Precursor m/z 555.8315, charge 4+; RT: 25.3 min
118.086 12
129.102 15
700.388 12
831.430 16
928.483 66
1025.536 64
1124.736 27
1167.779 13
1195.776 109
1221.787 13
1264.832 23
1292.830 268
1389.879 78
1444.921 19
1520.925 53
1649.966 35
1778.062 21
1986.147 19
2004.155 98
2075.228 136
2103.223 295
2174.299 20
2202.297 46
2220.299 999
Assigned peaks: y1 (118.086), y6 (700.388), y7 (831.430), y8 (928.483), y9 (1025.536), b9 (1124.736), b10 (1195.776), b11 (1292.830), b12 (1389.879), b13 (1520.925), b14 (1649.966), b15 (1778.062), b17 (2004.155), b18 (2103.223), b17-H2O (1986.147), a10 (1167.779), a11 (1264.832), a18 (2075.228), p (2220.299)
Putative IDs: {"KRLRKAKKDAPPMEKPEVV": "99%"}
Modifications: none | Formula: C98H174N30O26S | Source protein: Small ribosomal subunit protein uS19 (RPS15, Q56K10) | Position in protein: 58-76 | Observed mass: 2219.297 Da

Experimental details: Sample organism: Bos taurus. A protease was not used on the sample before the peptides were measured.